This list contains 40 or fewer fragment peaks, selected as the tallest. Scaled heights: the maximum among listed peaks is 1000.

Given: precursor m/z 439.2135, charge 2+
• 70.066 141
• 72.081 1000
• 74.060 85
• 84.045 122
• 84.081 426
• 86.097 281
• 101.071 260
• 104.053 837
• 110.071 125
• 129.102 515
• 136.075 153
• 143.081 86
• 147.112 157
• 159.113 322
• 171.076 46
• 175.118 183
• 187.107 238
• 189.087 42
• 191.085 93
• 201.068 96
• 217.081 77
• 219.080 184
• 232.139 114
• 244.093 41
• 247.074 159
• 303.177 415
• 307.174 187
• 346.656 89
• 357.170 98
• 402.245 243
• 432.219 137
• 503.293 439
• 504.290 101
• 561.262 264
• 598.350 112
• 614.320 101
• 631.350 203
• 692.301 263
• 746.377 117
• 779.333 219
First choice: MDQTVAGR
Est. probability: 99%
Other contenders: none close
Formula: C34H60N12O13S | Mass error: +0.1 ppm | Matched intensity: 53% | Backbone bonds with an ion: 7 of 7 | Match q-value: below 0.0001 | Protein match: Tyrosinase copper-binding domain-containing protein (100116823, A0A7M6UVN2) | Species: Nasonia vitripennis | Residues whose order the peaks leave open: none
Annotated peaks: y1+ 175.118 | y2+ 232.139 | y3+ 303.177 | y4+ 402.245 | y5+ 503.293 | y6+ 631.350 | y7+ 746.377 | b2+ 247.074 | y6-NH3+ 614.320 | y6-H2O++ 307.174 | a2+ 219.080 | internal DQ 244.093 | V immonium 72.081 | T immonium 74.060 | Q-NH3 immonium 84.045 | Q immonium 101.071 | M immonium 104.053

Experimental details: Species sampled: Nasonia vitripennis. Digestion of the proteins employed trypsin. The experiment used Q Exactive HF as its mass spectrometer.